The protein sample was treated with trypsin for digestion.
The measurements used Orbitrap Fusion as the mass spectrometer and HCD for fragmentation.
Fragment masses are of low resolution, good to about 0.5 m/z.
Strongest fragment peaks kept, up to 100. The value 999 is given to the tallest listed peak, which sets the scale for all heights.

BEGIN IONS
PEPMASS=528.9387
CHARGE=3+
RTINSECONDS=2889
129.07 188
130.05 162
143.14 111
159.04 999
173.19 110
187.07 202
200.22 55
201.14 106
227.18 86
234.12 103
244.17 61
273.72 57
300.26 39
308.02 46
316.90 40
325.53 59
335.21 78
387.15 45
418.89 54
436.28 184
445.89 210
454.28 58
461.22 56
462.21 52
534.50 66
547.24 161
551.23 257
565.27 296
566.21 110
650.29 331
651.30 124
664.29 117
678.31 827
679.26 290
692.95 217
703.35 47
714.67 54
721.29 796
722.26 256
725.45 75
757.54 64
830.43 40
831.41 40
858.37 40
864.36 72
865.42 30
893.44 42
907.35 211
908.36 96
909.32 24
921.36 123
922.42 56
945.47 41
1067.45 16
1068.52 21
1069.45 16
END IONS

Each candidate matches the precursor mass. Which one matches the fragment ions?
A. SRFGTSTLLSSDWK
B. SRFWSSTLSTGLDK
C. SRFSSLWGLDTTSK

C, namely SRFSSLWGLDTTSK. Compare the matched b and y ions: 1 for A, 4 for B and 14 for C.

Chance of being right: 99%
Fragment matches: 234.12 [y(2)+] | 335.21 [y(3)+] | 436.28 [y(4)+] | 551.23 [y(5)+] | 664.29 [y(6)+] | 721.29 [y(7)+] | 907.35 [y(8)+] | 454.28 [y(8)++] | 244.17 [b(2)+] | 565.27 [b(5)+] | 678.31 [b(6)+] | 864.36 [b(7)+] | 921.36 [b(8)+] | 129.07 [y(1)-H2O+] | 703.35 [y(7)-H2O+] | 547.24 [b(5)-H2O+] | 650.29 [a(6)+] | 159.04 [imm W] | 566.21 [b(5)+ isotope] | 679.26 [b(6)+ isotope] | 722.26 [y(7)+ isotope] | 865.42 [b(7)+ isotope] | 908.36 [y(8)+ isotope] | 922.42 [b(8)+ isotope]